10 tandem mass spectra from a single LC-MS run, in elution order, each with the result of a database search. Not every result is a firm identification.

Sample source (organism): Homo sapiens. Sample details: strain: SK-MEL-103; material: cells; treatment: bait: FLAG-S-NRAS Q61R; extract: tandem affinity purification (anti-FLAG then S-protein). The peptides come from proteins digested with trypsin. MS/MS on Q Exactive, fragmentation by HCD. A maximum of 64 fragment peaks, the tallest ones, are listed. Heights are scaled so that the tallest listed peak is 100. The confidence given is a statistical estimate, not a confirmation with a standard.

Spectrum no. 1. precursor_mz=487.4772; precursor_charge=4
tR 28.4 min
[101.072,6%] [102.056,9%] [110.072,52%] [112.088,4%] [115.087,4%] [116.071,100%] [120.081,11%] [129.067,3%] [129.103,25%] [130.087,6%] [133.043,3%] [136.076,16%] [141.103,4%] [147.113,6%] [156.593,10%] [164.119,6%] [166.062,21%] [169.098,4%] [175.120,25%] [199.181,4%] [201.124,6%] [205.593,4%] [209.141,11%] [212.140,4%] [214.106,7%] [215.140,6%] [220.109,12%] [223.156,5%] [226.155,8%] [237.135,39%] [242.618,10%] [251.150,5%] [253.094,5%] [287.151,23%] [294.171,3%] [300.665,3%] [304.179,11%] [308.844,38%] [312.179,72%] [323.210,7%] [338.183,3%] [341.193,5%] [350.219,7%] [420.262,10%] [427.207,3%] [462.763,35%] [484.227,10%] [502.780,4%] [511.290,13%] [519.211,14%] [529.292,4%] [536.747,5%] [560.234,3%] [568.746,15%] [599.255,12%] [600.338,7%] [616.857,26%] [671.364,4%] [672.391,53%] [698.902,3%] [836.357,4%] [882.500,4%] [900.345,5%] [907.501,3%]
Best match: VHLENM(+15.99)GSHDIVDGN(+0.98)HR, very strong, 99%
Mass error: +4.9 ppm
Observed mass: 1945.880 Da
Marked peaks:
- 312.179: y2
- 110.072: immonium H
- 237.135: b2
- 175.120: y1
- 568.746: b10 2+
- 599.255: y5
- 209.141: a2
- 484.227: y4
- 242.618: y4 2+
- 156.593: y2 2+
- 102.056: immonium E
- 214.106: y3 2+
- 350.219: b3
- 205.593: y3-NH3 2+
- 112.088: immonium R-NH3
- 294.171: y2-H2O
- 427.207: y3
- 560.234: b10-NH3 2+

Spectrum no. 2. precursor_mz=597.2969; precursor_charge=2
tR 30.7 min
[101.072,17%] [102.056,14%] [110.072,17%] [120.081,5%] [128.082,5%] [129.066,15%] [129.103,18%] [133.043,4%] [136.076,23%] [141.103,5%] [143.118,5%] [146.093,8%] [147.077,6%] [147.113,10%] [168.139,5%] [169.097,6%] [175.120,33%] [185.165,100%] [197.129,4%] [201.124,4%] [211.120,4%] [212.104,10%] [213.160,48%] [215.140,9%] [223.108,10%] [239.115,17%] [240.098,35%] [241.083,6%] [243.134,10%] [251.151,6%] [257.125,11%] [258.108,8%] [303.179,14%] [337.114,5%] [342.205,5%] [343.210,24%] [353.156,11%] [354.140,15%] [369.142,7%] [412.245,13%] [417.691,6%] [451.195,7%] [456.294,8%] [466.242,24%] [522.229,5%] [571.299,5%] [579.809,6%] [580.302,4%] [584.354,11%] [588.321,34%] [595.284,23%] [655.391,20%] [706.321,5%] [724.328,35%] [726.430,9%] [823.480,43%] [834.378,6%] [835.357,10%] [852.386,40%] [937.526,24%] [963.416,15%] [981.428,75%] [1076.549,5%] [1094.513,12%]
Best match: VLEQEEYQR, very strong, 99%
Mass error: +5.7 ppm
Organism: Homo sapiens
Observed mass: 1192.579 Da
Termini: one end was not made by the enzyme
Marked peaks:
- 185.165: a2
- 981.428: y7
- 213.160: b2
- 852.386: y6
- 240.098: internal EQ-H2O
- 724.328: y5
- 175.120: y1
- 466.242: y3
- 136.076: immonium Y
- 595.284: y4
- 101.072: immonium Q
- 963.416: y7-H2O
- 303.179: y2
- 102.056: immonium E
- 1094.513: y8
- 243.134: internal LE
- 835.357: y6-NH3
- 215.140: internal LE-CO
- 258.108: internal EQ
- 834.378: y6-H2O
- 417.691: y6-H2O 2+
- 706.321: y5-H2O
- 342.205: b3

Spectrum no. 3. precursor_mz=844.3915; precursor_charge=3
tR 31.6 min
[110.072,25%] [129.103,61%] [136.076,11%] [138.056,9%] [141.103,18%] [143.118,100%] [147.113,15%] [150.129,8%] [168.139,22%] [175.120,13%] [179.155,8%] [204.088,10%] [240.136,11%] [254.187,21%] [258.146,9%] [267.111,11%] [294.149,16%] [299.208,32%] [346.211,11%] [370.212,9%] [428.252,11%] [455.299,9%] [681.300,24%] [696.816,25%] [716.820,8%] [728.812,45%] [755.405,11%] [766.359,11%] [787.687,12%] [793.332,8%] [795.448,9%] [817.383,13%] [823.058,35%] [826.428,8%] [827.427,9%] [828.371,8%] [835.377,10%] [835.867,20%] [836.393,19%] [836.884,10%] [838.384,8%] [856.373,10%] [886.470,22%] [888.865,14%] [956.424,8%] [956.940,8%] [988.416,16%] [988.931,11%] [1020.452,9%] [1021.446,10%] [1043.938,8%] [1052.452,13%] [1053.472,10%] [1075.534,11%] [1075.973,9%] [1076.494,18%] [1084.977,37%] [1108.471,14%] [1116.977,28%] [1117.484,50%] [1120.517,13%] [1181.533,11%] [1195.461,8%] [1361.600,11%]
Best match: LK(+57.02)EQSIFGDHRDEEEETHM(+15.99)K, very weak, 20%; else (+57.02)-LKEQSIFGDHRDEEEETHM(+15.99)K, very weak, 15%; else none of these, moderate, 65%
Positional isomers that this scan does not fully resolve.
Observed mass: 2530.153 Da
Marked peaks for the first candidate:
- 129.103: y1-H2O
- 1117.484: y18 2+ isotope
- 728.812: y11 2+
- 1084.977: y18-CH4SO 2+
- 823.058: parent-CH4SO 3+
- 299.208: b2
- 1116.977: y18 2+
- 696.816: y11-CH4SO 2+
- 110.072: immonium H
- 886.470: b7-NH3
- 141.103: b2-H2O 2+
- 988.416: y16 2+
- 294.149: y2
- 147.113: y1
- 1108.471: y18-NH3 2+
- 1052.452: y17 2+
- 1075.534: b9
- 428.252: b3
- 1020.452: y17-CH4SO 2+
- 838.384: parent-H2O 3+
- 956.424: y16-CH4SO 2+
- 1043.938: y17-NH3 2+

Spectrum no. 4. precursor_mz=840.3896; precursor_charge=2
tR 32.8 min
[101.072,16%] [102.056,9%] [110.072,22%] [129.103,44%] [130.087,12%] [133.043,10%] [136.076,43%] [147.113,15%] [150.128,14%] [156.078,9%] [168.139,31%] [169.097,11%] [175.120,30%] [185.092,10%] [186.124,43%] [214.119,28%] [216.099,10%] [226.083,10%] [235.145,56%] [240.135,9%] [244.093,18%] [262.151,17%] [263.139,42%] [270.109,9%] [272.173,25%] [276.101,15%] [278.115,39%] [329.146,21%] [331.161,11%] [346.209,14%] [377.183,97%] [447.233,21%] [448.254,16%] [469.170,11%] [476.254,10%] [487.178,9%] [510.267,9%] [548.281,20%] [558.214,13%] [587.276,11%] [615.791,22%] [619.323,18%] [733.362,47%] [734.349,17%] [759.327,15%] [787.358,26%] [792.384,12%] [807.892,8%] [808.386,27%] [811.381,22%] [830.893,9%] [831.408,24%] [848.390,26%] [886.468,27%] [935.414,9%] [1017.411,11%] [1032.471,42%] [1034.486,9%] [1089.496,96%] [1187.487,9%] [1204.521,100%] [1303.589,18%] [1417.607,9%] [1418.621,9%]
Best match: VYNVDGPSN(+0.98)NATGQSR, moderate, 70%; else VYNVDGPSNN(+0.98)ATGQSR, very weak, 25%
Positional isomers that this scan does not fully resolve.
Organism: Homo sapiens
Observed mass: 1678.765 Da
Marked peaks for the first candidate:
- 1204.521: y12
- 377.183: b3
- 1089.496: y11
- 235.145: a2
- 733.362: y7
- 136.076: immonium Y
- 186.124: internal NV-CO
- 1032.471: y10
- 263.139: b2
- 278.115: internal YN
- 175.120: y1
- 214.119: internal NV
- 848.390: y8
- 329.146: internal NVD
- 447.233: y4
- 548.281: y5
- 619.323: y6
- 1303.589: y13
- 262.151: y2
- 101.072: immonium Q
- 448.254: a4
- 216.099: internal QS
- 185.092: internal PS
- 476.254: b4
- 1187.487: y12-NH3
- 270.109: internal DGP
- 1418.621: b14
- 935.414: y9

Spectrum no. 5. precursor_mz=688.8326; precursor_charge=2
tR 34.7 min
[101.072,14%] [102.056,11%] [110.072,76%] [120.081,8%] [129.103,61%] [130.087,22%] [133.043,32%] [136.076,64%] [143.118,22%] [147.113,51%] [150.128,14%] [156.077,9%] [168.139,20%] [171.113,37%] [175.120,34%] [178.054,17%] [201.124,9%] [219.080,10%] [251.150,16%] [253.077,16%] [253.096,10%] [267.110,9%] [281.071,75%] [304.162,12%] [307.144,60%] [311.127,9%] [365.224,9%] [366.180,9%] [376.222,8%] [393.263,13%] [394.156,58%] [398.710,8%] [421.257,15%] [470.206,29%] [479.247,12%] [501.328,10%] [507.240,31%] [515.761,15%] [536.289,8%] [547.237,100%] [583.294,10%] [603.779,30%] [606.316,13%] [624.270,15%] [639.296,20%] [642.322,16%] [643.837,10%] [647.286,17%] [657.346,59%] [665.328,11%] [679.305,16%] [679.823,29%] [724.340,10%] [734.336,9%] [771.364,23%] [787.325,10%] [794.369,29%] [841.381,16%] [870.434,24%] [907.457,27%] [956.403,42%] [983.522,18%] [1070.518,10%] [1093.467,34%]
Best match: VAIHDEEIYC(+57.02)K, very strong, 99%
Mass error: +4.7 ppm
Organism: Homo sapiens
Observed mass: 1375.651 Da
Termini: one end was not made by the enzyme
Marked peaks:
- 547.237: y8 2+
- 110.072: immonium H
- 136.076: immonium Y
- 129.103: y1-H2O
- 307.144: y2
- 147.113: y1
- 956.403: y7
- 171.113: b2
- 1093.467: y8
- 133.043: immonium C(cam)
- 603.779: y9 2+
- 679.823: parent-H2O 2+
- 470.206: y3
- 794.369: b7
- 907.457: b8
- 130.087: y1-NH3
- 143.118: a2
- 639.296: y10 2+
- 251.150: internal IH
- 841.381: y6
- 421.257: b4
- 393.263: a4
- 665.328: b6
- 102.056: immonium E
- 583.294: y4
- 1070.518: b9
- 253.096: internal HD
- 366.180: internal IHD
- 536.289: b5

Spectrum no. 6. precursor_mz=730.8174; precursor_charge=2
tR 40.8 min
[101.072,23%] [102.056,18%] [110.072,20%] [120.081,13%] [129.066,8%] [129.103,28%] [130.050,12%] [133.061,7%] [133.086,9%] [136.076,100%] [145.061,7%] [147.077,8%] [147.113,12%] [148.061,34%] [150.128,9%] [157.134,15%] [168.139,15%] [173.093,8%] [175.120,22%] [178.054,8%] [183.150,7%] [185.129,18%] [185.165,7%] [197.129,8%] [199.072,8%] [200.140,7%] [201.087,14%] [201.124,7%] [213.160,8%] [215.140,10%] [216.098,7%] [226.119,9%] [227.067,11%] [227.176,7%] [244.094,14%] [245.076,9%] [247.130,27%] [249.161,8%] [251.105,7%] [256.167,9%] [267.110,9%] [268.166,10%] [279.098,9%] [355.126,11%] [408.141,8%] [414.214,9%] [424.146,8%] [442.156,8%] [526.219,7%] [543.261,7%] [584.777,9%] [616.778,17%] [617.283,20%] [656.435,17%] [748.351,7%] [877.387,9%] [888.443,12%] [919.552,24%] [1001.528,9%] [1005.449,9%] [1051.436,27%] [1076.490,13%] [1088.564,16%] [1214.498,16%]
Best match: NKDQGTYEDYVE, moderate, 80%; else none of these, very weak, 20%
Observed mass: 1459.620 Da
Marked peaks:
- 136.076: immonium Y
- 148.061: y1
- 1051.436: b9
- 247.130: y2
- 101.072: immonium Q
- 102.056: immonium E
- 1214.498: b10
- 130.050: y1-H2O
- 226.119: b2-NH3
- 408.141: internal YED
- 526.219: b9 2+

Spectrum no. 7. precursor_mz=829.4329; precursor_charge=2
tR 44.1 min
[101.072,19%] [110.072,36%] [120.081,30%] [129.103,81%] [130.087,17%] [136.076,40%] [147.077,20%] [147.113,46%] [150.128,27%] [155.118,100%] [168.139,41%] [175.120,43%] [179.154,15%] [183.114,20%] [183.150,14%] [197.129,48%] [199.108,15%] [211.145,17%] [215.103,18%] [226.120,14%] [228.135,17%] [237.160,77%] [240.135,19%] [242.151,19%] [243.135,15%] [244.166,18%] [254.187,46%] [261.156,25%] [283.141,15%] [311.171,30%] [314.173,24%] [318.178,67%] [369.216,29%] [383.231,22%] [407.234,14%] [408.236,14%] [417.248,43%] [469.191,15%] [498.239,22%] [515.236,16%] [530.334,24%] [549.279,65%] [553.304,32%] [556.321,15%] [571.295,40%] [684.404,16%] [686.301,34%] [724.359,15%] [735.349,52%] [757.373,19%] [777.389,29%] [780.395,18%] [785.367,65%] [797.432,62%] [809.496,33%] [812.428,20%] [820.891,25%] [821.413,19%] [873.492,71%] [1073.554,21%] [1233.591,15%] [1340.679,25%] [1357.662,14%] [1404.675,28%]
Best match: (+26.02)-VKDSDDVPM(+15.99)VLVGNK, strong, 85%; else none of these, very weak, 15%
Mass error: +7.2 ppm
Observed mass: 1656.851 Da
Marked peaks:
- 129.103: y1-H2O
- 237.160: b2-NH3
- 873.492: y8
- 318.178: y3
- 785.367: b7
- 797.432: parent-CH4SO 2+
- 147.113: y1
- 254.187: b2
- 417.248: y4
- 686.301: b6
- 809.496: y8-CH4SO
- 369.216: b3
- 1404.675: y13
- 261.156: y2
- 1340.679: b12
- 530.334: y5
- 757.373: a7
- 130.087: y1-NH3
- 515.236: b9 2+
- 556.321: internal PM(+15.99)VLV

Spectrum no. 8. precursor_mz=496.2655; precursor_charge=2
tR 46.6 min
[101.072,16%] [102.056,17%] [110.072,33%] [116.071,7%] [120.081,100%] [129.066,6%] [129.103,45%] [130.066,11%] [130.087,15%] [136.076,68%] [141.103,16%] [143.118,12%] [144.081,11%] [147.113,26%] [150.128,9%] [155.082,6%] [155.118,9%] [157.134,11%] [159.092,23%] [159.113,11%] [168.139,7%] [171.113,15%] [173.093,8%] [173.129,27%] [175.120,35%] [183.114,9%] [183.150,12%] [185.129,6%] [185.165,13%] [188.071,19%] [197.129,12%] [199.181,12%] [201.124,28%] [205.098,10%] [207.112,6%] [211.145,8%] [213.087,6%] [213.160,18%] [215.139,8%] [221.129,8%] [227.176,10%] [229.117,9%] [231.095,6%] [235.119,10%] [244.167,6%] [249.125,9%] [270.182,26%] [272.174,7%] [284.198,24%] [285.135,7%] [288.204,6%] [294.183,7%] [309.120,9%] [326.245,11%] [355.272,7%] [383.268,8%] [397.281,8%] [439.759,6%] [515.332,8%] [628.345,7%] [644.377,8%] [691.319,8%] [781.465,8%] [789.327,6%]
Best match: EAFEQLVR, weak, 45%; else none of these, weak, 55%
Observed mass: 990.516 Da
Marked peaks:
- 120.081: immonium F
- 175.120: y1
- 102.056: a1
- 101.072: immonium Q
- 644.377: y5
- 515.332: y4
- 173.093: a2

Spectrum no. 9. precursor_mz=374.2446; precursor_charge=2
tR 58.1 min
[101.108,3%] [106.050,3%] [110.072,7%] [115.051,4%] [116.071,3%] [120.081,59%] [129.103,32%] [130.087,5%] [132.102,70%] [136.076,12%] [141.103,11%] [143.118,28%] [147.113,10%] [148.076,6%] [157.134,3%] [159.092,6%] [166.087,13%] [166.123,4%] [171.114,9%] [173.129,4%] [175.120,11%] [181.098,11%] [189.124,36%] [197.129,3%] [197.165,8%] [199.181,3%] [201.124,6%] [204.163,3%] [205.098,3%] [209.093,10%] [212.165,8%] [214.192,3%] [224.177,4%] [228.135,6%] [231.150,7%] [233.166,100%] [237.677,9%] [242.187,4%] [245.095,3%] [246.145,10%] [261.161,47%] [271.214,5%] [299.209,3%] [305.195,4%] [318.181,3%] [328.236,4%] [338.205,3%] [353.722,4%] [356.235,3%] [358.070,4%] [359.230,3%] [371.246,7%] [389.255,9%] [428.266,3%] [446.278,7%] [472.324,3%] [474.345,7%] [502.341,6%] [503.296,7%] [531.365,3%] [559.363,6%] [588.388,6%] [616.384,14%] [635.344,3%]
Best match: KLFIGGL, strong, 95%
Mass error: +7.5 ppm
Observed mass: 746.475 Da
Termini: one end was not made by the enzyme
Marked peaks:
- 132.102: y1
- 120.081: immonium F
- 189.124: y2
- 616.384: b6
- 246.145: y3
- 389.255: b3
- 171.114: y2-H2O
- 371.246: b3-H2O
- 474.345: a4
- 559.363: b5
- 588.388: a6
- 502.341: b4
- 228.135: y3-H2O
- 242.187: b2
- 224.177: b2-H2O
- 531.365: a5
- 101.108: a1
- 318.181: internal FIG
- 214.192: a2
- 359.230: y4

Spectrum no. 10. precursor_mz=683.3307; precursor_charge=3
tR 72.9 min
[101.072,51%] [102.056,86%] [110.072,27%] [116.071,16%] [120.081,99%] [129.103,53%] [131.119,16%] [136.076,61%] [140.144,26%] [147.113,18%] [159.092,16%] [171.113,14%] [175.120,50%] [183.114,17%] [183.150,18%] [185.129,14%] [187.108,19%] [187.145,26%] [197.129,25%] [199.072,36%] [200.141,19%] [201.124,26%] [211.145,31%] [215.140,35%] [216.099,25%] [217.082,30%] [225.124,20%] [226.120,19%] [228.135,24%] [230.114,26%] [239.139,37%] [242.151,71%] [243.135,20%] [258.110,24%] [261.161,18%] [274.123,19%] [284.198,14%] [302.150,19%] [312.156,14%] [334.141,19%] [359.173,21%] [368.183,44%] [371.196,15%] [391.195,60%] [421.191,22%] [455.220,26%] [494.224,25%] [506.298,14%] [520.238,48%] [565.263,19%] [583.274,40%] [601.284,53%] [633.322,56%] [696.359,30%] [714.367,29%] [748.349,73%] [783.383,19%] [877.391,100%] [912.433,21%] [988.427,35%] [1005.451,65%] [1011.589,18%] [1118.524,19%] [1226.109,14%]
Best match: ELE(+14.02)SQISELQEDLESER, moderate, 80%; else E(+14.02)LESQISELQEDLESER, very weak, 10%
Positional isomers that this scan does not fully resolve.
Organism: Homo sapiens
Observed mass: 2046.970 Da
Marked peaks for the first candidate:
- 877.391: y7
- 102.056: a1
- 748.349: y6
- 242.151: internal QI
- 1005.451: y8
- 391.195: y3
- 633.322: y5
- 601.284: b5
- 101.072: immonium Q
- 175.120: y1
- 520.238: y4
- 368.183: b3-H2O
- 583.274: b5-H2O
- 199.072: internal SE-H2O
- 215.140: a2
- 988.427: y8-NH3
- 217.082: internal SE
- 696.359: b6-H2O
- 714.367: b6
- 230.114: internal QE-CO
- 201.124: internal IS
- 494.224: y8-H2O 2+
- 216.099: internal SQ
- 258.110: internal QE
- 912.433: b8-H2O
- 225.124: b2-H2O
- 243.135: b2
- 783.383: b7-H2O
- 183.114: internal IS-H2O
- 371.196: internal ELQ